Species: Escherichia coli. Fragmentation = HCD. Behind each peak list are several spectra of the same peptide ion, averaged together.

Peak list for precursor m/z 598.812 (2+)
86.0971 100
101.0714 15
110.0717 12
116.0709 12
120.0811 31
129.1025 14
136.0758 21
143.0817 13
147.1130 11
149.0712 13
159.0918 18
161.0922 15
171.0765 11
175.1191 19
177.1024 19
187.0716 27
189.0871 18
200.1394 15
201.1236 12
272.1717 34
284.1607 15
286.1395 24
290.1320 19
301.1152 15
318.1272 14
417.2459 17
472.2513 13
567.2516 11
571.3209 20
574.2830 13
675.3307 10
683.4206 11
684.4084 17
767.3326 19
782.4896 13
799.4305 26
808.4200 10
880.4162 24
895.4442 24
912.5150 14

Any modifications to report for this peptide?
None.

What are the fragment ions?
147.1130: y1 +K | 417.2459: y4 +AQA | 808.4200: y7 +DYI | 895.4442: y8 +S | 189.0871: b2 +ST | 129.1025: y1-H2O | 200.1394: y2-H2O | 201.1236: y2-NH3 | 171.0765: b2-H2O | 284.1607: b3-H2O | 161.0922: a2 | 86.0971: imm L/I | 101.0714: imm Q | 136.0758: imm Y

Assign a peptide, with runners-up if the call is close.
STLSDYIAQAK
Est. probability: 99%
Also possible: none

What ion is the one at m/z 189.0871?
Peak m/z 189.0871 -> b2: the first 2 residues (ST), charge 1+.